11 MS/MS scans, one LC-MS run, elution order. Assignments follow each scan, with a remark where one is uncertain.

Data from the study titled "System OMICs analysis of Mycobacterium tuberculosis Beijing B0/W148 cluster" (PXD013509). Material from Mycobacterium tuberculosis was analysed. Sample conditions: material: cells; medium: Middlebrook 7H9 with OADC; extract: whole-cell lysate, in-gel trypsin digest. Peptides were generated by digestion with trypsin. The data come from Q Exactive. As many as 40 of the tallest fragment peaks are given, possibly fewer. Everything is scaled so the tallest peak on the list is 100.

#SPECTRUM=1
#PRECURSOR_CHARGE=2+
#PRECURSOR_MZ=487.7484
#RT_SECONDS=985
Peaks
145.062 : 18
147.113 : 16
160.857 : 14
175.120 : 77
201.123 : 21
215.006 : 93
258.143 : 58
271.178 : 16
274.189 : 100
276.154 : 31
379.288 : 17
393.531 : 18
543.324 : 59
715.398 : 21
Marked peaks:
ion	m/z
y1	175.12
y5	543.32
y7	715.40
b2	145.06
y2-NH3	271.18
Ranked matches: {"SGDTAPASLR": "90%"}
Modified residues: none; Elemental formula: C39H67N13O16; Error: -0.6 ppm; Backbone bonds with an ion: 4 of 9; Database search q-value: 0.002; Organism: Mycobacterium tuberculosis; Precursor neutral mass: 973.482 Da

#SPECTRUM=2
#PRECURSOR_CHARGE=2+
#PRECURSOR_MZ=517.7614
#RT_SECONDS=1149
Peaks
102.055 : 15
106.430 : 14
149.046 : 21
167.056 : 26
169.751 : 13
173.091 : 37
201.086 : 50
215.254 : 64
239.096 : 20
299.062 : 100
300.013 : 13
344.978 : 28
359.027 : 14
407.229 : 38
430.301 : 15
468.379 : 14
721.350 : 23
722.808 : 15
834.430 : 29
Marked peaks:
ion	m/z
y3	407.23
y6	721.35
y7	834.43
b2	201.09
a2	173.09
imm(E)	102.06
Ranked matches: {"AELANEPYK": "90%"}
Modified residues: none; Elemental formula: C46H71N11O16; Error: +0.2 ppm; Backbone bonds with an ion: 3 of 8; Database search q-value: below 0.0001; Organism: Mycobacterium tuberculosis; Precursor neutral mass: 1033.508 Da

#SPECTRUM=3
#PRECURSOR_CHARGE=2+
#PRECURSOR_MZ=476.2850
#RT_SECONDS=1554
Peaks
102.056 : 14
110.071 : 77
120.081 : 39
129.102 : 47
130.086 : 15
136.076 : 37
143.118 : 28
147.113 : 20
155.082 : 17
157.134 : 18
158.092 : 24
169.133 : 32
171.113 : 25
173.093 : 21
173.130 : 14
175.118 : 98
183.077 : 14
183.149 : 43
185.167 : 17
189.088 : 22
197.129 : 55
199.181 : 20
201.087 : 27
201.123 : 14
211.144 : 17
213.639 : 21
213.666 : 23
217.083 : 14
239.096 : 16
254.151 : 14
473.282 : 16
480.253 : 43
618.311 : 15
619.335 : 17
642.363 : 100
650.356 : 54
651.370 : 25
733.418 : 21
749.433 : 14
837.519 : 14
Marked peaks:
ion	m/z
y1	175.12
y6	642.36
b2	197.13
y1-NH3	158.09
a2	169.13
imm(E)	102.06
Ranked matches: {"VPLPVEAAR": "90%"}
Modified residues: none; Elemental formula: C43H74N12O12; Error: +0.6 ppm; Backbone bonds with an ion: 3 of 8; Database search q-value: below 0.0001; Organism: Mycobacterium tuberculosis; Precursor neutral mass: 950.555 Da

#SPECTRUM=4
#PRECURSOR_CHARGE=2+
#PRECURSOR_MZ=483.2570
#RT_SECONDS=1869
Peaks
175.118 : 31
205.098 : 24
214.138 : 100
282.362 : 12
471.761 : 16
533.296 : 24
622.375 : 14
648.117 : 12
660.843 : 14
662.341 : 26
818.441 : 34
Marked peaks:
ion	m/z
y1	175.12
y5	533.30
y6	662.34
y8	818.44
b2	205.10
Ranked matches: {"FGVESSIAR": "99%"}
Modified residues: none; Elemental formula: C42H68N12O14; Error: +1.7 ppm; Backbone bonds with an ion: 5 of 8; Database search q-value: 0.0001; Organism: Mycobacterium tuberculosis; Precursor neutral mass: 964.499 Da

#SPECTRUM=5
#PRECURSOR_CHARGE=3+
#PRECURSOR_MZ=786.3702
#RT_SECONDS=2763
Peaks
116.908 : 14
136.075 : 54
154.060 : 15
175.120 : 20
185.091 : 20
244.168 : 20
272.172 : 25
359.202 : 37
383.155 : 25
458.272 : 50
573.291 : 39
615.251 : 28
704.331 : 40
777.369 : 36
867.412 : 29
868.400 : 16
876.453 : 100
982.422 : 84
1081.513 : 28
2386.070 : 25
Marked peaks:
ion	m/z
y1	175.12
y2	272.17
y3	359.20
y4	458.27
y5	573.29
y6	704.33
y7	867.41
y8	982.42
y9	1081.51
b7	777.37
b8	876.45
b4-NH3++	185.09
imm(Y)	136.08
Ranked matches: {"KAGEVEYVPSSEVDYMDVSPR": "99%"}
Modified residues: none; Elemental formula: C102H157N25O37S; Error: -0.2 ppm; Backbone bonds with an ion: 11 of 20; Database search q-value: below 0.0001; Organism: Mycobacterium tuberculosis; Precursor neutral mass: 2356.089 Da

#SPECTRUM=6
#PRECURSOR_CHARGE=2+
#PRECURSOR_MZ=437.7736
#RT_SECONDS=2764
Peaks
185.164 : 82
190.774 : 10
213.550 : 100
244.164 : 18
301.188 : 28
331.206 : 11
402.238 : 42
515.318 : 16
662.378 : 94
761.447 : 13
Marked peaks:
ion	m/z
y2	244.16
y3	301.19
y4	402.24
y5	515.32
y6	662.38
y7	761.45
a2	185.16
Ranked matches: {"LVFLTGPK": "99%"}
Modified residues: none; Elemental formula: C43H71N9O10; Error: +0.3 ppm; Backbone bonds with an ion: 6 of 7; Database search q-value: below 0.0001; Organism: Mycobacterium tuberculosis; Precursor neutral mass: 873.533 Da

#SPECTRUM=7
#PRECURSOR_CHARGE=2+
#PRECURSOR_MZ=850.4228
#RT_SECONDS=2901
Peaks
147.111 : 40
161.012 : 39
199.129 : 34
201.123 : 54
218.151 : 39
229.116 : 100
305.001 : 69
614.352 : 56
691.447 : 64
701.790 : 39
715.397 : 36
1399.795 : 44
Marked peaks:
ion	m/z
y1	147.11
y2	218.15
y6	614.35
y7	715.40
b2	229.12
a2	201.12
Ranked matches: {"VEEQGLDVDTPAEVAK": "90%"}
Modified residues: none; Elemental formula: C72H118N18O29; Error: -0.1 ppm; Backbone bonds with an ion: 5 of 15; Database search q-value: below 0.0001; Organism: Mycobacterium tuberculosis; Precursor neutral mass: 1698.831 Da

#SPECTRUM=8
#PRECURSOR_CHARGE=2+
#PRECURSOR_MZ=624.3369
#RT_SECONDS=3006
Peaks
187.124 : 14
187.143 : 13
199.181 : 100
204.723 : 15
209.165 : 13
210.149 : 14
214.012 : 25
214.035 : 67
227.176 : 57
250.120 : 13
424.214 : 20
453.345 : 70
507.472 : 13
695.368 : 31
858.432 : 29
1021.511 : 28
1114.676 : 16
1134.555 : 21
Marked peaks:
ion	m/z
y3	424.21
y6	695.37
y7	858.43
y8	1021.51
b2	227.18
b2-H2O	209.17
a2	199.18
Ranked matches: {"ILYYTGINYK": "90%"}
Modified residues: none; Elemental formula: C61H90N12O16; Error: -0.4 ppm; Backbone bonds with an ion: 4 of 9; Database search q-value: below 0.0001; Organism: Mycobacterium tuberculosis; Precursor neutral mass: 1246.659 Da

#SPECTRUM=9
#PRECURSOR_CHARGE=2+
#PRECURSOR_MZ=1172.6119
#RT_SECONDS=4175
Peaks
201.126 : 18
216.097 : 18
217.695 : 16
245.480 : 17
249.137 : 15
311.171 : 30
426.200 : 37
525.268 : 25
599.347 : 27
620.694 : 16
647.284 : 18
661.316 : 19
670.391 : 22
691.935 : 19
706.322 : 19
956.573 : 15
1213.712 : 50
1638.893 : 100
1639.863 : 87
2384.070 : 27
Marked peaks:
ion	m/z
y7	599.35
y8	670.39
y13	1213.71
y18	1638.89
b3	216.10
y2-NH3	201.13
b4-H2O	311.17
internal PDGGV	426.20
Ranked matches: {"GASIYDVPDGGVPVYIAAGGPAVAK": "60%", "something else": "40%"}
Precursor neutral mass: 2343.209 Da

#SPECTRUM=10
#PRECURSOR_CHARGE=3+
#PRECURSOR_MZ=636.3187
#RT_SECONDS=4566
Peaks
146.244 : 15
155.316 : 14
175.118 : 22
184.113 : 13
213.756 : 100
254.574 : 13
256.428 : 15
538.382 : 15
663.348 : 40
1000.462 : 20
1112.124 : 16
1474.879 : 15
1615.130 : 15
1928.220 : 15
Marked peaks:
ion	m/z
y1	175.12
y8	1000.46
b8	663.35
Ranked matches: {"HAALGAAAIMGMNNVFYR": "60%", "something else": "40%"}
Precursor neutral mass: 1905.934 Da

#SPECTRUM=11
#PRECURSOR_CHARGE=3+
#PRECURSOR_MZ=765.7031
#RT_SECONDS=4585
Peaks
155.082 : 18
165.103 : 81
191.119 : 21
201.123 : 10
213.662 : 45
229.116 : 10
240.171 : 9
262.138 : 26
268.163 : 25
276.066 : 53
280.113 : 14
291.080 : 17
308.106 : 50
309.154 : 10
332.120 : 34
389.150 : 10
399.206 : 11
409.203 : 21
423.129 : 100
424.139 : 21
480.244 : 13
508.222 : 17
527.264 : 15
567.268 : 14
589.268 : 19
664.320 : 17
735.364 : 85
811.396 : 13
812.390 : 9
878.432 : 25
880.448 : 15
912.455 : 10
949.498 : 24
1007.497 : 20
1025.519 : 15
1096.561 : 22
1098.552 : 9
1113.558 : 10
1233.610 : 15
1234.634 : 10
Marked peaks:
ion	m/z
y2	262.14
y3	409.20
y4	480.24
y5	567.27
y7	735.36
y9	949.50
y10	1096.56
y11	1233.61
y16++	880.45
b2	308.11
b3	423.13
a2	280.11
internal PG	155.08
internal DL-CO	201.12
internal DL	229.12
internal LPG	268.16
internal PGIM	399.21
internal PGIMQ	527.26
internal PGIMQH	664.32
Ranked matches: {"FC[Carbamidomethyl]DLPGIMQHFTIPASAFDK": "99%"}
Modified residues: carbamidomethylation on C2; Elemental formula: C105H155N25O29S2; Error: +0.5 ppm; Backbone bonds with an ion: 11 of 19; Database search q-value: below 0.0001; Organism: Mycobacterium tuberculosis; Precursor neutral mass: 2294.087 Da